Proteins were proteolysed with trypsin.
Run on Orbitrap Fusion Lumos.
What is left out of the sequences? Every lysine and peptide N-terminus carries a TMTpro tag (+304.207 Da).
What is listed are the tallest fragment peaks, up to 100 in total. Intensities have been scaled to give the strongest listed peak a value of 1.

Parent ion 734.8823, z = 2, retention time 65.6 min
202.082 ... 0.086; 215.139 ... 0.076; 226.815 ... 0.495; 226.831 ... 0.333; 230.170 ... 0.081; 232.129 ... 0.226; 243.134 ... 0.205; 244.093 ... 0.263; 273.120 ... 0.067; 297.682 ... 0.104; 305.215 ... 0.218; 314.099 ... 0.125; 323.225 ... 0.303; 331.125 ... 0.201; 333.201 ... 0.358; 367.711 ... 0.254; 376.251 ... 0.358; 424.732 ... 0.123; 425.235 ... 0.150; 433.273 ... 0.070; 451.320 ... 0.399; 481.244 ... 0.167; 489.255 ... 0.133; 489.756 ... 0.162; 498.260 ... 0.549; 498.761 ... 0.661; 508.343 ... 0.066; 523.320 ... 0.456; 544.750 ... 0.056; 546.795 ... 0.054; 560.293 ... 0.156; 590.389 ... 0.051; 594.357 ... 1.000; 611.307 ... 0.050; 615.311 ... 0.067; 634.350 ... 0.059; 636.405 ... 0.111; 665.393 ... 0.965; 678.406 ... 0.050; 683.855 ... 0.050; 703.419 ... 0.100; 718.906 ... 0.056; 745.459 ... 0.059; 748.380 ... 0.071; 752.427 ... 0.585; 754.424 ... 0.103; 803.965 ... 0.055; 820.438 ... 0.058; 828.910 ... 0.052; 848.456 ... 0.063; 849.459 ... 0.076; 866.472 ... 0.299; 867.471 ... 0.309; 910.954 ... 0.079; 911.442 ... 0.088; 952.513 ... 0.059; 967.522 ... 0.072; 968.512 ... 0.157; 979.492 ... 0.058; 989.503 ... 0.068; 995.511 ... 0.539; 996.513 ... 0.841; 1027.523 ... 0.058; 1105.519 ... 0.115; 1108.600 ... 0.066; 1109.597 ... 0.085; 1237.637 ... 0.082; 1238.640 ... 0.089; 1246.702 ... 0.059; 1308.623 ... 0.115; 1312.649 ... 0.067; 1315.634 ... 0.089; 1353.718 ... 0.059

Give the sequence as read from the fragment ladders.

Converting the precursor at m/z 734.8823 (2+) to neutral mass gives 1467.750 Da.

Reading the b ions from the N-terminus, with a proton (1.007) as the start:
b1 376.251: +375.244 = A with the terminal +304.21
b2 523.320: +147.069 = F
b3 594.357: +71.037 = A
b4 665.393: +71.036 = A
b5 752.427: +87.034 = S
b6 866.472: +114.045 = N
b7 995.511: +129.039 = E
b8 1108.600: +113.089 = L/I
b9 1237.637: +129.037 = E
From: last b ion; to: whole peptide (MH+ - H2O); difference: 213.11 = maybe G + R, or N + V; order not shown

Partial sequence: AFAASNELE{213.11}. Any L could be I.

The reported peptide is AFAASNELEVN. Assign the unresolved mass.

VN accounts for the 213.11 gap (calc. 213.111).
Its calculated mass is 1467.753 Da, and the precursor gives 1467.750.

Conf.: 99%
What each peak is: y2 (232.13), internal ASN (273.12), intact tag (305.22), internal SNE (331.13), b1 (376.25), b2 (523.32), b3 (594.36), b4 (665.39), b5 (752.43), b6-H2O (848.46), b6 (866.47), b6 isotope (867.47), a7 (967.52), b7 (995.51), b8 (1108.60), b8 isotope (1109.60), b9 (1237.64), b9 isotope (1238.64)